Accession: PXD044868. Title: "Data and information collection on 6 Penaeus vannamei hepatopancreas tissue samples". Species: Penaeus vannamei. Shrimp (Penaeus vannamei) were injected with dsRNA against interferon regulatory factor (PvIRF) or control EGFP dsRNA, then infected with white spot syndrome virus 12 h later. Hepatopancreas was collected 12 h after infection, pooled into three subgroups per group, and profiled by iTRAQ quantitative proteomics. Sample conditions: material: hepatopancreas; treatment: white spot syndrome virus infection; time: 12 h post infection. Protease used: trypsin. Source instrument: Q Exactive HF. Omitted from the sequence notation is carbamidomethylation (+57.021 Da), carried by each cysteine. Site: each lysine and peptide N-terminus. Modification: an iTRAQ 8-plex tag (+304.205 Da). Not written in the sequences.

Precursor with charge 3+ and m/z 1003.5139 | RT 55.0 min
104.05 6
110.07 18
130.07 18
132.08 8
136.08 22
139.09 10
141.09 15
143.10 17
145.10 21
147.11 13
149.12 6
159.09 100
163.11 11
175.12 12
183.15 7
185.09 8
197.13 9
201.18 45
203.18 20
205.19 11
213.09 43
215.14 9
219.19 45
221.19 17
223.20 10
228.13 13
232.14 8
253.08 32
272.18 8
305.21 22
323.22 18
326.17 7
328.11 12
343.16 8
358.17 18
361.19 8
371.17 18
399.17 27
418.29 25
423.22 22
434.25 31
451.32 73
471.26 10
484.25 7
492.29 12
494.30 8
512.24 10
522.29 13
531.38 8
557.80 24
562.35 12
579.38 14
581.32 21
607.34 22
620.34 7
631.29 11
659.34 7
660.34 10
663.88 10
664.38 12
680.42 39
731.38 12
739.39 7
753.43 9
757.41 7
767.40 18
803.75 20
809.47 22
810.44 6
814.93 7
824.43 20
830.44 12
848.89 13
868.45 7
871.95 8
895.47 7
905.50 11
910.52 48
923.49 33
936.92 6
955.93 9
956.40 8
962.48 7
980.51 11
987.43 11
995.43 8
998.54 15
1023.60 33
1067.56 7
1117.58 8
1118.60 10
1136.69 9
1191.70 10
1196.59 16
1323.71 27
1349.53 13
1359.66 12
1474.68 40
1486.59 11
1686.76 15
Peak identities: y1 at 451.32, y2 at 579.38, y3 at 680.42, y4 at 809.47, y5 at 910.52, y6 at 1023.60, y7 at 1136.69, b1 at 434.25, b2 at 581.32, b3 at 767.40, b4 at 824.43, b5 at 923.49, b6 at 980.51, b8 at 1196.59, b9 at 1359.66, b10 at 1474.68, b12 at 1686.76, y2-NH3 at 562.35, y13-H2O^2+ at 962.48, int DPD at 328.11, int PDW at 399.17, immonium Y at 136.08, immonium W at 159.09
Possible sequences:
* EFWGVGSEYDPDWLLTETQK, 0.99
Modifications: only the fixed ones | Molecular formula: C125[13C]14H202N30[15N]2O42 | Theoretical neutral mass: 3007.5065 Da | Precursor error: +4.4 ppm | Protein match: FAD-binding FR-type domain-containing protein (C7M84_012428, A0A423SYR7) | Position in protein: 8-27 | Neutral mass: 3007.520 Da